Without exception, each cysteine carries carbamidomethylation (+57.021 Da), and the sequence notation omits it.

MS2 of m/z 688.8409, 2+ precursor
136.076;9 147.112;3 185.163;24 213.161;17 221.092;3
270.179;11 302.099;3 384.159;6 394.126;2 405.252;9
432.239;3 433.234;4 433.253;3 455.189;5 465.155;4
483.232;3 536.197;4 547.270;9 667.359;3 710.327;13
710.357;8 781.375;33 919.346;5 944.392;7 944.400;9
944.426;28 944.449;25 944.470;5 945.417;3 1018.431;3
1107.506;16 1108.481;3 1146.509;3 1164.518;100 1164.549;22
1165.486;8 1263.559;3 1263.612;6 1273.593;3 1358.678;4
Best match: LVGYYAYDDAVK (prob. 99%)
Matched intensity: 68%
Backbone bonds with an ion: 9 of 11
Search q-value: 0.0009
Measured neutral mass: 1375.667 Da
Order not fixed by the main ion series: D9-V11
Ions assigned:
147.112 y(1)
432.239 y(4)
547.270 y(5)
710.327 y(6)
781.375 y(7)
944.426 y(8)
1107.506 y(9)
1164.518 y(10)
1263.612 y(11)
213.161 b(2)
270.179 b(3)
433.253 b(4)
945.417 b(8)
1146.509 y(10)-H2O
185.163 a(2)
221.092 GY internal
302.099 DDA internal
394.126 YDD internal
455.189 GYYA internal
136.076 imm Y

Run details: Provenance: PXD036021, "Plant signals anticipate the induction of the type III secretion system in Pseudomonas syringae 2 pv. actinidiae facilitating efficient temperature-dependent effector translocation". The sample was sourced from Pseudomonas syringae. Culture supernatants concentrated (3 kDa), acetone precipitated, solubilized in urea/thiourea/CHAPS, trypsin digested; micro-LC C18, TripleTOF 5600+, DDA and DIA (SWATH) label-free. The peptides come from proteins digested with trypsin. These spectra were measured on TripleTOF 5600.